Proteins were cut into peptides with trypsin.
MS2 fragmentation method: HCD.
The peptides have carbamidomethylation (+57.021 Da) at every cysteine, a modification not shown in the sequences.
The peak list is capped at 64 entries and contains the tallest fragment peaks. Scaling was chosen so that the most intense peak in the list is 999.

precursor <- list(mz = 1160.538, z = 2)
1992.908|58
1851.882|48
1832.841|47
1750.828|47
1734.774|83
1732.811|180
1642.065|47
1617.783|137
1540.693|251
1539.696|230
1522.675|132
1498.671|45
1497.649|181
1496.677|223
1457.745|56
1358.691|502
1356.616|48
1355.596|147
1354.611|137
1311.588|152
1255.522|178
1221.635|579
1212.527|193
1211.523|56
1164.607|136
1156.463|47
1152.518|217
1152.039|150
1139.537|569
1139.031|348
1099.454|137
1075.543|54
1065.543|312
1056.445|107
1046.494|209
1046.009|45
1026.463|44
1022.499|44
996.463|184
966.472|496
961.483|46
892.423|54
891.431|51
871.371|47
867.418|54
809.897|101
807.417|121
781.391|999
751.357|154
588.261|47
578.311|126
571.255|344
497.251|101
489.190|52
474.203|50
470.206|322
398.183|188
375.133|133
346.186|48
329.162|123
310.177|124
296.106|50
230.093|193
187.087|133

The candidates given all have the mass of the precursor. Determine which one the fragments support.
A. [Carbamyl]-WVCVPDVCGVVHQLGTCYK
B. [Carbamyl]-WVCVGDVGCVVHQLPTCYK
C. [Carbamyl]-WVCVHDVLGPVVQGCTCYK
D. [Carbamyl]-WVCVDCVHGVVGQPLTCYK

Answer: D
Counting the matched b and y ions gives 10 for A, 13 for B, 10 for C and 23 for D.

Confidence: confident
Annotation: [(230.093, "b1"), (310.177, "y2"), (329.162, "b2"), (375.133, "internal CVD"), (470.206, "y3"), (474.203, "internal VCVD"), (489.190, "b3"), (571.255, "y4"), (588.261, "b4"), (781.391, "y6"), (891.431, "y7-18"), (892.423, "y7-17"), (966.472, "y8"), (996.463, "y17^2"), (1046.009, "y18^2"), (1065.543, "y9"), (1099.454, "b8"), (1152.039, "p-17^2"), (1156.463, "b9"), (1164.607, "y10"), (1221.635, "y11"), (1255.522, "b10"), (1354.611, "b11"), (1358.691, "y12"), (1457.745, "y13"), (1522.675, "b13-17"), (1539.696, "b13"), (1540.693, "b13 13C"), (1617.783, "y14"), (1732.811, "y15"), (1832.841, "b16-18"), (1992.908, "b17-18")]